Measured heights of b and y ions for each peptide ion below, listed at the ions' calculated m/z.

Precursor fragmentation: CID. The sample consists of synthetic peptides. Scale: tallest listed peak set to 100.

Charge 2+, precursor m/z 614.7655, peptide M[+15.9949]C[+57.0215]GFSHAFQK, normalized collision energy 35
	275.17; I=15 = y2
	308.07; I=33 = b2
	359.19; I=1 = y6 2+
	365.09; I=24 = b3
	404.15; I=2 = b7 2+
	422.24; I=45 = y3
	432.72; I=1 = y7 2+
	461.23; I=11 = y8 2+
	477.68; I=5 = b8 2+
	493.28; I=45 = y4
	512.16; I=18 = b4
	541.25; I=10 = y9 2+
	541.71; I=26 = b9 2+
	599.20; I=9 = b5
	630.34; I=33 = y5
	717.37; I=69 = y6
	736.25; I=27 = b6
	807.29; I=40 = b7
	864.44; I=27 = y7
	921.46; I=100 = y8
	954.36; I=45 = b8
	1081.49; I=14 = y9
	1082.42; I=58 = b9

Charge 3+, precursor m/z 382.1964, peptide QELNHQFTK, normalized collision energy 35
	147.11; I=7 = y1
	198.12; I=1 = y3 2+
	248.16; I=5 = y2
	258.11; I=3 = b2
	262.15; I=4 = y4 2+
	311.65; I=6 = b5 2+
	330.68; I=29 = y5 2+
	375.68; I=2 = b6 2+
	387.70; I=55 = y6 2+
	395.23; I=16 = y3
	444.24; I=100 = y7 2+
	485.24; I=1 = b4
	499.74; I=15 = b8 2+
	508.76; I=9 = y8 2+
	523.29; I=23 = y4
	622.29; I=1 = b5
	660.35; I=3 = y5
	750.35; I=1 = b6
	774.39; I=1 = y6
	1016.52; I=1 = y8

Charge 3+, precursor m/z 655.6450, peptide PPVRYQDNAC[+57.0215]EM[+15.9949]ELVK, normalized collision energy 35
	195.11; I=1 = b2
	225.64; I=1 = b4 2+
	244.66; I=1 = y4 2+
	246.18; I=2 = y2
	294.18; I=2 = b3
	307.18; I=1 = b5 2+
	318.18; I=1 = y5 2+
	359.27; I=2 = y3
	371.21; I=3 = b6 2+
	382.70; I=1 = y6 2+
	428.72; I=17 = b7 2+
	450.28; I=3 = b4
	462.71; I=7 = y7 2+
	485.74; I=7 = b8 2+
	488.31; I=2 = y4
	498.23; I=3 = y8 2+
	521.26; I=9 = b9 2+
	555.25; I=2 = y9 2+
	601.27; I=4 = b10 2+
	613.35; I=2 = b5
	665.80; I=4 = b11 2+
	676.79; I=1 = y11 2+
	739.31; I=3 = b12 2+
	741.40; I=4 = b6
	758.33; I=1 = y12 2+
	764.39; I=10 = y6
	803.83; I=21 = b13 2+
	836.38; I=2 = y13 2+
	856.43; I=5 = b7
	860.38; I=16 = b14 2+
	885.91; I=12 = y14 2+
	909.91; I=7 = b15 2+
	924.42; I=17 = y7
	934.44; I=100 = y15 2+
	970.47; I=4 = b8
	995.45; I=6 = y8
	1041.51; I=4 = b9
	1109.50; I=9 = y9
	1201.54; I=1 = b10
	1224.52; I=1 = y10
	1330.58; I=1 = b11
	1352.58; I=1 = y11
	1477.62; I=1 = b12
	1515.65; I=1 = y12
	1606.66; I=1 = b13
	1719.75; I=1 = b14

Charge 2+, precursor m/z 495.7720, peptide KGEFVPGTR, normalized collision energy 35
	175.12; I=3 = y1
	186.12; I=5 = b2
	215.62; I=1 = y4 2+
	276.17; I=1 = y2
	281.16; I=1 = b5 2+
	315.17; I=7 = b3
	333.19; I=4 = y3
	358.19; I=1 = b7 2+
	403.21; I=1 = y7 2+
	408.72; I=1 = b8 2+
	430.24; I=96 = y4
	462.23; I=6 = b4
	529.31; I=23 = y5
	561.30; I=34 = b5
	658.36; I=1 = b6
	676.38; I=35 = y6
	715.38; I=1 = b7
	805.42; I=23 = y7
	816.43; I=5 = b8
	862.44; I=100 = y8

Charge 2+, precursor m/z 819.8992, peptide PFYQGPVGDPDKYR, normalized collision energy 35
	245.13; I=3 = b2
	338.18; I=2 = y2
	408.19; I=7 = b3
	466.28; I=23 = y3
	475.24; I=1 = y8 2+
	523.77; I=1 = y9 2+
	536.25; I=11 = b4
	552.28; I=4 = y10 2+
	581.30; I=1 = y4
	593.27; I=4 = b5
	616.31; I=3 = y11 2+
	651.31; I=1 = b12 2+
	678.36; I=100 = y5
	690.32; I=1 = b6
	697.84; I=26 = y12 2+
	771.37; I=9 = y13 2+
	789.39; I=9 = b7
	793.38; I=5 = y6
	846.41; I=1 = b8
	850.41; I=15 = y7
	949.47; I=2 = y8
	961.44; I=52 = b9
	1046.53; I=26 = y9
	1058.49; I=1 = b10
	1103.55; I=40 = y10
	1173.52; I=9 = b11
	1231.61; I=5 = y11
	1301.62; I=2 = b12
	1394.67; I=5 = y12
	1464.68; I=2 = b13
	1541.74; I=1 = y13

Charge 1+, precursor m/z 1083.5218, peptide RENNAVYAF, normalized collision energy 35
	400.19; I=9 = y3
	400.19; I=9 = b3
	514.24; I=28 = b4
	585.27; I=19 = b5
	684.34; I=20 = y6
	684.34; I=20 = b6
	847.41; I=41 = b7
	918.44; I=100 = b8
	927.42; I=2 = y8

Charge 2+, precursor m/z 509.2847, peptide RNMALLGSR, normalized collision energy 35
	175.12; I=29 = y1
	237.12; I=2 = b4 2+
	262.15; I=1 = y2
	271.15; I=8 = b2
	273.17; I=1 = y5 2+
	319.17; I=15 = y3
	350.20; I=1 = b6 2+
	374.21; I=5 = y7 2+
	378.71; I=6 = b7 2+
	402.19; I=11 = b3
	422.23; I=5 = b8 2+
	431.23; I=3 = y8 2+
	432.26; I=21 = y4
	473.23; I=21 = b4
	545.34; I=18 = y5
	586.31; I=62 = b5
	616.38; I=24 = y6
	699.40; I=95 = b6
	747.42; I=40 = y7
	756.42; I=41 = b7
	843.45; I=55 = b8
	861.46; I=100 = y8

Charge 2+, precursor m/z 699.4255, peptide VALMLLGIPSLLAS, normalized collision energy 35
	284.20; I=2 = b3
	403.26; I=6 = y4
	415.24; I=5 = b4
	528.32; I=11 = b5
	587.34; I=100 = y6
	641.41; I=19 = b6
	757.45; I=11 = y8
	811.51; I=79 = b8
	870.53; I=14 = y9
	983.61; I=3 = y10
	1108.68; I=10 = b11
	1221.76; I=10 = b12

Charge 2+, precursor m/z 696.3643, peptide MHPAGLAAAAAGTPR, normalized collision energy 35
	269.11; I=32 = b2
	272.17; I=3 = y2
	322.18; I=1 = y7 2+
	339.67; I=2 = b7 2+
	366.16; I=1 = b3
	373.22; I=3 = y3
	375.19; I=1 = b8 2+
	393.22; I=1 = y9 2+
	430.24; I=5 = y4
	437.20; I=2 = b4
	446.23; I=1 = b10 2+
	449.76; I=1 = y10 2+
	478.27; I=1 = y11 2+
	494.22; I=1 = b5
	501.28; I=4 = y5
	510.26; I=1 = b12 2+
	562.31; I=24 = y13 2+
	572.32; I=6 = y6
	607.30; I=7 = b6
	609.31; I=1 = b14 2+
	630.84; I=4 = y14 2+
	643.35; I=7 = y7
	678.34; I=17 = b7
	714.39; I=8 = y8
	749.38; I=4 = b8
	785.43; I=10 = y9
	820.41; I=4 = b9
	891.45; I=4 = b10
	898.51; I=2 = y10
	955.53; I=8 = y11
	962.49; I=5 = b11
	1019.51; I=4 = b12
	1026.57; I=3 = y12
	1120.56; I=3 = b13
	1123.62; I=100 = y13
	1217.61; I=1 = b14
	1260.68; I=1 = y14

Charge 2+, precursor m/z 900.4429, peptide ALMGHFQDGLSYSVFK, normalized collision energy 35
	294.18; I=17 = y2
	316.17; I=1 = b3
	373.19; I=2 = b4
	393.25; I=8 = y3
	450.71; I=1 = b8 2+
	480.28; I=19 = y4
	508.26; I=2 = y9 2+
	510.25; I=28 = b5
	572.29; I=2 = y10 2+
	579.27; I=4 = b11 2+
	643.34; I=18 = y5
	657.32; I=42 = b6
	704.32; I=6 = b13 2+
	714.35; I=65 = y12 2+
	730.38; I=42 = y6
	742.86; I=65 = y13 2+
	785.38; I=27 = b7
	808.38; I=100 = y14 2+
	827.39; I=5 = b15 2+
	843.46; I=15 = y7
	864.92; I=15 = y15 2+
	900.40; I=1 = b8
	900.48; I=1 = y8
	957.42; I=8 = b9
	1015.51; I=38 = y9
	1070.51; I=38 = b10
	1143.57; I=48 = y10
	1157.54; I=14 = b11
	1290.64; I=83 = y11
	1320.60; I=10 = b12
	1407.64; I=8 = b13
	1427.70; I=12 = y12
	1484.72; I=11 = y13
	1506.70; I=18 = b14
	1615.76; I=2 = y14
	1653.77; I=11 = b15